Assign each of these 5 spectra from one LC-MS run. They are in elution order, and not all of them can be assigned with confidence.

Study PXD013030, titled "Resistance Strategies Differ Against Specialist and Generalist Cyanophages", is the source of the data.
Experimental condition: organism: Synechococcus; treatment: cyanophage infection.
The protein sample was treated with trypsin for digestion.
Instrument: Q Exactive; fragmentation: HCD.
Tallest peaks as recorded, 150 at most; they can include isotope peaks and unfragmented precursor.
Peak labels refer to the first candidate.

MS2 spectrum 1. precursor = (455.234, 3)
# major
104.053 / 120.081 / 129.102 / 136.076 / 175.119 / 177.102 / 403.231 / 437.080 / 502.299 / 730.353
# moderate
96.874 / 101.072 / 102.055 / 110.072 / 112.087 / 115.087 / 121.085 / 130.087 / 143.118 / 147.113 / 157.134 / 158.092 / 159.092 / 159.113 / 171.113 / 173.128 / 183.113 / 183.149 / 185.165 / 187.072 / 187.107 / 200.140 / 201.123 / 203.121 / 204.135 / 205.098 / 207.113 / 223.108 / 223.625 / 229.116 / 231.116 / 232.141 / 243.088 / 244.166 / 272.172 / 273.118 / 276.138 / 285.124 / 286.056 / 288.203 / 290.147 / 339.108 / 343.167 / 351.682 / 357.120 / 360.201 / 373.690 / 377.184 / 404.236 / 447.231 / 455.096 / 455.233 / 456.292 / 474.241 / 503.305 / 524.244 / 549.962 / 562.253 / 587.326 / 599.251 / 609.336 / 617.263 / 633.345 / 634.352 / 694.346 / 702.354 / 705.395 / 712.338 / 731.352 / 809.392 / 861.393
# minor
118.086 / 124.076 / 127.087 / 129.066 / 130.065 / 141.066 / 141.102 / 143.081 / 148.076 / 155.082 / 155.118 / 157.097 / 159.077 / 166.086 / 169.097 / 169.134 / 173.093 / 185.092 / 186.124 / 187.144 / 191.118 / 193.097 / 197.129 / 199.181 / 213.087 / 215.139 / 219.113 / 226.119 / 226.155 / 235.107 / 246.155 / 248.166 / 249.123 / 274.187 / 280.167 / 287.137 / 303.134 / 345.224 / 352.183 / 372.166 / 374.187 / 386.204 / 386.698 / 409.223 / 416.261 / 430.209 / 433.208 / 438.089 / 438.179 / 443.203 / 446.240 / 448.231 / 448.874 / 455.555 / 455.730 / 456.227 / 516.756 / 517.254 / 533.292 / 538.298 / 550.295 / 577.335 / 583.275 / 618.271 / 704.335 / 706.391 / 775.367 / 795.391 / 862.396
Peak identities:
* 175.119 = y1
* 290.147 = y2
* 403.231 = y3
* 502.299 = y4
* 633.345 = y5
* 235.107 = b2
* 372.166 = b3
* 617.263 = b6
* 730.353 = b7
* 861.393 = b8
* 158.092 = y1-NH3
* 273.118 = y2-NH3
* 386.204 = y3-NH3
* 712.338 = b7-H2O
* 207.113 = a2
* 702.354 = a7
* 104.053 = imm(M)
* 110.072 = imm(H)
* 112.087 = imm(R-NH3)
* 120.081 = imm(F)
* 121.085 = imm(F) 13C
* 404.236 = y3 13C
* 503.305 = y4 13C
* 618.271 = b6 13C
* 634.352 = y5 13C
* 731.352 = b7 13C
* 862.396 = b8 13C
First choice: FSHSTGLMVLDR selected as M+1
Match confidence: very high
Share of listed intensity explained: 32%
Precursor neutral mass: 1362.680 Da (M+1 peak)

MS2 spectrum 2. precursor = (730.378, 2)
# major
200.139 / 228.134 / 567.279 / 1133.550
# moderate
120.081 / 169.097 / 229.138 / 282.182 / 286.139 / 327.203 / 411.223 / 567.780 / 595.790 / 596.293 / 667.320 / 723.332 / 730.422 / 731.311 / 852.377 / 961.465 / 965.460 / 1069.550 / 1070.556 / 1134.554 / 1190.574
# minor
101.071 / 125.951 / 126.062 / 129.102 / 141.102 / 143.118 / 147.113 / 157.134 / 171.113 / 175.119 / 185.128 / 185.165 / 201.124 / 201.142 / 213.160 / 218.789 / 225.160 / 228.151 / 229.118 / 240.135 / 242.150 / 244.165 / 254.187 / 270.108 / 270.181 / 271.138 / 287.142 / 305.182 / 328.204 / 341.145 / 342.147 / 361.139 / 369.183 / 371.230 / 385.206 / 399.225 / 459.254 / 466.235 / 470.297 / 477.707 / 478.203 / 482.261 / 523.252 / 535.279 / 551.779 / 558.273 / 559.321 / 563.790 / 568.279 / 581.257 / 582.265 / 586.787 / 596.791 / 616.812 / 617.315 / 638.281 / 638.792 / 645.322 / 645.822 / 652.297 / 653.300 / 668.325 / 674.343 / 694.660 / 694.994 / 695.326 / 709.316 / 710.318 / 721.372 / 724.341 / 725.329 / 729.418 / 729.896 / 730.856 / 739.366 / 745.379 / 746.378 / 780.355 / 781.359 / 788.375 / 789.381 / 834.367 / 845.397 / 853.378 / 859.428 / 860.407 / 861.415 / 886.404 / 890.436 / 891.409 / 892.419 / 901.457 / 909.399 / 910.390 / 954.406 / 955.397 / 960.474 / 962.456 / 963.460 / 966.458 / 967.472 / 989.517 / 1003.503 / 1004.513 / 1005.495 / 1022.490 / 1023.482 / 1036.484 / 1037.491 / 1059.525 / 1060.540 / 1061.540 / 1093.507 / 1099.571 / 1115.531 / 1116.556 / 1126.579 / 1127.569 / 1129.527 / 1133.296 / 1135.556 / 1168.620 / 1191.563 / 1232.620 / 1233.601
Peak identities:
* 147.113 = y1
* 466.235 = y4
* 581.257 = y5
* 652.297 = y6
* 723.332 = y7
* 852.377 = y8
* 965.460 = y9
* 1133.550 = y11
* 567.279 = y11^2
* 1232.620 = y12
* 616.812 = y12^2
* 228.134 = b2
* 327.203 = b3
* 129.102 = y1-H2O
* 788.375 = y8-CH4SO
* 834.367 = y8-H2O
* 901.457 = y9-CH4SO
* 1069.550 = y11-CH4SO
* 1115.531 = y11-H2O
* 535.279 = y11-CH4SO^2
* 558.273 = y11-H2O^2
* 1168.620 = y12-CH4SO
* 200.139 = a2
* 721.372 = p-H2O^2
* 141.102 = internal PA-CO
* 157.134 = internal AI-CO
* 169.097 = internal PA
* 185.128 = internal AI
* 185.165 = internal LV-CO
* 213.160 = internal LV
* 282.182 = internal PAI
* 385.206 = internal AIEA
* 411.223 = internal PAIE
* 482.261 = internal PAIEA
* 201.142 = a2 13C
* 229.138 = b2 13C
* 328.204 = b3 13C
* 567.780 = y11^2 13C
* 568.279 = y11^2 13C2
* 582.265 = y5 13C
* 617.315 = y12^2 13C
* 653.300 = y6 13C
* 724.341 = y7 13C
* 789.381 = y8-CH4SO 13C
* 853.378 = y8 13C
* 966.458 = y9 13C
* 1070.556 = y11-CH4SO 13C
* 1134.554 = y11 13C
* 1135.556 = y11 13C2
First choice: [Carbamidomethyl]-GLVPAIEAADAM[Oxidation]TK
Match confidence: low
Precursor neutral mass: 1458.741 Da

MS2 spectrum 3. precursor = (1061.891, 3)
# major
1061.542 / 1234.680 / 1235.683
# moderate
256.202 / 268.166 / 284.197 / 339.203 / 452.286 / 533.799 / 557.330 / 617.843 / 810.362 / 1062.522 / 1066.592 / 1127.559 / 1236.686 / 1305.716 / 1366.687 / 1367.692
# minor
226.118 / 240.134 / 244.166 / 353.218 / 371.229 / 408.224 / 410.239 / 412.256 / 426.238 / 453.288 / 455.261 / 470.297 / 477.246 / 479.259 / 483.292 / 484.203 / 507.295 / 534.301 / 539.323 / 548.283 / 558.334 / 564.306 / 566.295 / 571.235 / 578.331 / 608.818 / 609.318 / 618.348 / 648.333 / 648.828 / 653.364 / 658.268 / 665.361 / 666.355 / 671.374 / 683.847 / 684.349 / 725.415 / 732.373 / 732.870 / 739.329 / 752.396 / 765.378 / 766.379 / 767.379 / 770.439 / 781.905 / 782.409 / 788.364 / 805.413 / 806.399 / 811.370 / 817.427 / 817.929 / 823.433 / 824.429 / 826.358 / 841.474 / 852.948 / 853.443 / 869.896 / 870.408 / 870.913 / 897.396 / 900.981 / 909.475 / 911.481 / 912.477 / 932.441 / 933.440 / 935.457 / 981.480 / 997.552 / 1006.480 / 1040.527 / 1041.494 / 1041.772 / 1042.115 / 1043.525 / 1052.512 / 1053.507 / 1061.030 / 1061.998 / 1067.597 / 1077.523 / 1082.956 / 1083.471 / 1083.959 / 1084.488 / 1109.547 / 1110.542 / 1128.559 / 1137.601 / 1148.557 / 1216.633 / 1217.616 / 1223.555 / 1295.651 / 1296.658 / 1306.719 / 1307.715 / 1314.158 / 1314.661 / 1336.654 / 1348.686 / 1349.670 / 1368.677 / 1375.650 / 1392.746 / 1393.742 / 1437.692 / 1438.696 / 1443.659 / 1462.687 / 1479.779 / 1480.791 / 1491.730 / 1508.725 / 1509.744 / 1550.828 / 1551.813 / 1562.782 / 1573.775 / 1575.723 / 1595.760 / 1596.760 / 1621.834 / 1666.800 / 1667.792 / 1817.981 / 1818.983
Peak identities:
* 244.166 = y2
* 412.256 = y4
* 483.292 = y5
* 671.374 = y7
* 770.439 = y8
* 841.474 = y9
* 1066.592 = y11
* 533.799 = y11^2
* 1234.680 = y13
* 617.843 = y13^2
* 1305.716 = y14
* 653.364 = y14^2
* 1392.746 = y15
* 1479.779 = y16
* 1550.828 = y17
* 1621.834 = y18
* 1817.981 = y20
* 1314.158 = y29^2
* 284.197 = b2
* 371.229 = b3
* 470.297 = b4
* 557.330 = b5
* 725.415 = b7
* 911.481 = b9
* 1040.527 = b10
* 1127.559 = b11
* 1295.651 = b13
* 1366.687 = b14
* 353.218 = b3-H2O
* 452.286 = b4-H2O
* 539.323 = b5-H2O
* 1109.547 = b11-H2O
* 1348.686 = b14-H2O
* 256.202 = a2
* 226.118 = internal PQ
* 240.134 = internal PAA
* 268.166 = internal APV
* 339.203 = internal AAPV
* 426.238 = internal PVAAS
* 484.203 = internal PAGEE
* 507.295 = internal PAAPVA
* 571.235 = internal PAGEES
* 453.288 = b4-H2O 13C
* 534.301 = y11^2 13C
* 558.334 = b5 13C
* 618.348 = y13^2 13C
* 912.477 = b9 13C
* 1067.597 = y11 13C
* 1110.542 = b11-H2O 13C
* 1128.559 = b11 13C
* 1235.683 = y13 13C
* 1236.686 = y13 13C2
* 1296.658 = b13 13C
* 1306.719 = y14 13C
* 1307.715 = y14 13C2
* 1314.661 = y29^2 13C
* 1367.692 = b14 13C
* 1393.742 = y15 13C
* 1480.791 = y16 13C
* 1818.983 = y20 13C
First choice: [Carbamidomethyl]-ILSVSPAGEESPAAPVAASSAPAPQAVTSAPAPK
Match confidence: low
Precursor neutral mass: 3182.651 Da

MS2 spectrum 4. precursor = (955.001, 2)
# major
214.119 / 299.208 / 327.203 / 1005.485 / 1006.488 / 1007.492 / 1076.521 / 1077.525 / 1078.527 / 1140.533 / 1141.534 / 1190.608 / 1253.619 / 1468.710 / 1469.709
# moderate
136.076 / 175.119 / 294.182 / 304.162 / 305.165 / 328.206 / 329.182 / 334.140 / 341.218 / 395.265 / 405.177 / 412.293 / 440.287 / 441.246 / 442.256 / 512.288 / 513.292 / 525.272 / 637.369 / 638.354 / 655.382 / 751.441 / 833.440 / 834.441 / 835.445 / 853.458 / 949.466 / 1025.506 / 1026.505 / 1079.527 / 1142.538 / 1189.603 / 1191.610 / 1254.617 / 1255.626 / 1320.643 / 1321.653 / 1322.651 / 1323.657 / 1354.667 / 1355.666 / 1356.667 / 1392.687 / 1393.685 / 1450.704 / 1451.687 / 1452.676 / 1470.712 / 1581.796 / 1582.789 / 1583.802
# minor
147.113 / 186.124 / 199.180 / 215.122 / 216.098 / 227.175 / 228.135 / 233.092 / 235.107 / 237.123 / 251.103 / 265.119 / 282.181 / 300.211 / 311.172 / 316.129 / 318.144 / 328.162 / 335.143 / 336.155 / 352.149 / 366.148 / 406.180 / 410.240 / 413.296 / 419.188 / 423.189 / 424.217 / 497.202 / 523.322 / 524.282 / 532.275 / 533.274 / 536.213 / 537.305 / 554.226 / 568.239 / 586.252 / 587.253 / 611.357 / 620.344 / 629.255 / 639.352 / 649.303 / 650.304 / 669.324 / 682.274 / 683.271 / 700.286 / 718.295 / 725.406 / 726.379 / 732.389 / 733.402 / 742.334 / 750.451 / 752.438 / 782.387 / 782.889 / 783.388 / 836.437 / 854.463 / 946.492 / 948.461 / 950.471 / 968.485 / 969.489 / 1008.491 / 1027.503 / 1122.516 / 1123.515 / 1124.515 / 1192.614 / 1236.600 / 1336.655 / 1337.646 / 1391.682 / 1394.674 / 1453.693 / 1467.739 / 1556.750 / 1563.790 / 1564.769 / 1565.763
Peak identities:
* 147.113 = y1
* 294.182 = y2
* 441.246 = y3
* 512.288 = y4
* 611.357 = y5
* 725.406 = y6
* 853.458 = y7
* 968.485 = y8
* 1025.506 = y9
* 1140.533 = y10
* 1253.619 = y11
* 1354.667 = y12
* 1468.710 = y13
* 1581.796 = y14
* 214.119 = b3
* 327.203 = b4
* 440.287 = b5
* 655.382 = b7
* 1467.739 = b15
* 836.437 = y7-NH3
* 1122.516 = y10-H2O
* 1123.515 = y10-NH3
* 1236.600 = y11-NH3
* 1336.655 = y12-H2O
* 1337.646 = y12-NH3
* 669.324 = y12-NH3^2
* 1451.687 = y13-NH3
* 1563.790 = y14-H2O
* 1564.769 = y14-NH3
* 782.889 = y14-NH3^2
* 537.305 = b6-NH3
* 637.369 = b7-H2O
* 638.354 = b7-NH3
* 750.451 = b8-H2O
* 751.441 = b8-NH3
* 186.124 = a3
* 299.208 = a4
* 412.293 = a5
* 199.180 = internal II-CO
* 216.098 = internal NT
* 227.175 = internal II
* 228.135 = internal IN
* 311.172 = internal INT-H2O
* 329.182 = internal INT
* 341.218 = internal IIN
* 215.122 = b3 13C
* 300.211 = a4 13C
* 328.206 = b4 13C
* 413.296 = a5 13C
* 513.292 = y4 13C
* 639.352 = b7-NH3 13C
* 752.438 = b8-NH3 13C
* 783.388 = y14-NH3^2 13C
* 854.463 = y7 13C
* 969.489 = y8 13C
* 1026.505 = y9 13C
* 1027.503 = y9 13C2
* 1124.515 = y10-NH3 13C
* 1141.534 = y10 13C
* 1142.538 = y10 13C2
* 1254.617 = y11 13C
* 1255.626 = y11 13C2
* 1355.666 = y12 13C
* 1356.667 = y12 13C2
* 1469.709 = y13 13C
* 1470.712 = y13 13C2
* 1565.763 = y14-NH3 13C
* 1582.789 = y14 13C
* 1583.802 = y14 13C2
First choice: GGVIINTLN[Deamidated]GDQNVAFFK selected as M+1
Match confidence: high
Share of listed intensity explained: 56%
Precursor neutral mass: 1907.987 Da (M+1 peak)

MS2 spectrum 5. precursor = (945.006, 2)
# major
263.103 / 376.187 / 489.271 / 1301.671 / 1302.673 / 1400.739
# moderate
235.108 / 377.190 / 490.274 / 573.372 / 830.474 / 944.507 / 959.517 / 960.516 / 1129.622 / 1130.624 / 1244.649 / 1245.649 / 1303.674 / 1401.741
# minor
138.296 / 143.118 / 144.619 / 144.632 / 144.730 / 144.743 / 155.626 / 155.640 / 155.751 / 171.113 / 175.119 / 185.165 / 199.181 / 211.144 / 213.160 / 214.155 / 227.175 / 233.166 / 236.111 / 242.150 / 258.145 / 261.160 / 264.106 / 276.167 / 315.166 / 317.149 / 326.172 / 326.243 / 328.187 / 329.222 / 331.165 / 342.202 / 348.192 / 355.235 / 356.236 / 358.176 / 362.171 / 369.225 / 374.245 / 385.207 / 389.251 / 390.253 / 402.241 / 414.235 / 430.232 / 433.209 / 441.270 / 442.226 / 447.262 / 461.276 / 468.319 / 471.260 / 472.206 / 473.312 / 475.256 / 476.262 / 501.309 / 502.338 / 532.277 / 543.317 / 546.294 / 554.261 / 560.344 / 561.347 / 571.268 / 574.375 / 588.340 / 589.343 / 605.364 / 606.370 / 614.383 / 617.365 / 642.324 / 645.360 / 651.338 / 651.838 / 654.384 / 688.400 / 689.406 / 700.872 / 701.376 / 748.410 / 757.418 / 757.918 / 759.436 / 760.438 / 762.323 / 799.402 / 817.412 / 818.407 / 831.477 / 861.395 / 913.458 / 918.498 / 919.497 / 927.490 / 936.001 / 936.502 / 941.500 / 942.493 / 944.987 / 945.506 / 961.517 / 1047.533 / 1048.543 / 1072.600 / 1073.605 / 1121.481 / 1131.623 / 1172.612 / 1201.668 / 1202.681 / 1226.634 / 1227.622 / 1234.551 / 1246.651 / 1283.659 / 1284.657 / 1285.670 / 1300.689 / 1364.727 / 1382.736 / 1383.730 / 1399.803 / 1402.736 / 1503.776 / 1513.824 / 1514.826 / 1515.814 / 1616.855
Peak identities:
* 175.119 = y1
* 276.167 = y2
* 389.251 = y3
* 502.338 = y4
* 573.372 = y5
* 688.400 = y6
* 759.436 = y7
* 830.474 = y8
* 959.517 = y9
* 1072.600 = y10
* 1129.622 = y11
* 1244.649 = y12
* 1301.671 = y13
* 651.338 = y13^2
* 1400.739 = y14
* 700.872 = y14^2
* 1513.824 = y15
* 757.418 = y15^2
* 263.103 = b2
* 376.187 = b3
* 489.271 = b4
* 588.340 = b5
* 645.360 = b6
* 817.412 = b8
* 941.500 = y9-H2O
* 1226.634 = y12-H2O
* 1227.622 = y12-NH3
* 1283.659 = y13-H2O
* 1382.736 = y14-H2O
* 748.410 = y15-H2O^2
* 358.176 = b3-H2O
* 471.260 = b4-H2O
* 799.402 = b8-H2O
* 235.108 = a2
* 348.192 = a3
* 461.276 = a4
* 560.344 = a5
* 617.365 = a6
* 936.001 = p-H2O^2
* 143.118 = internal GL-CO
* 171.113 = internal GL
* 185.165 = internal LV-CO
* 199.181 = internal LL-CO
* 213.160 = internal LV
* 227.175 = internal LL
* 233.166 = internal FL-CO
* 261.160 = internal FL
* 326.243 = internal LLV
* 374.245 = internal FLL
* 385.207 = internal LVGN[Deamidated]
* 473.312 = internal FLLV
* 236.111 = a2 13C
* 264.106 = b2 13C
* 377.190 = b3 13C
* 390.253 = y3 13C
* 490.274 = b4 13C
* 561.347 = a5 13C
* 574.375 = y5 13C
* 589.343 = b5 13C
* 651.838 = y13^2 13C
* 689.406 = y6 13C
* 701.376 = y14^2 13C
* 757.918 = y15^2 13C
* 760.438 = y7 13C
* 831.477 = y8 13C
* 936.502 = p-H2O^2 13C
* 960.516 = y9 13C
* 961.517 = y9 13C2
* 1073.605 = y10 13C
* 1130.624 = y11 13C
* 1131.623 = y11 13C2
* 1245.649 = y12 13C
* 1246.651 = y12 13C2
* 1284.657 = y13-H2O 13C
* 1285.670 = y13-H2O 13C2
* 1302.673 = y13 13C
* 1303.674 = y13 13C2
* 1383.730 = y14-H2O 13C
* 1401.741 = y14 13C
* 1402.736 = y14 13C2
* 1514.826 = y15 13C
First choice: DFLLVGN[Deamidated]GLEAADALITR
Match confidence: very high
Share of listed intensity explained: 85%
Precursor neutral mass: 1887.997 Da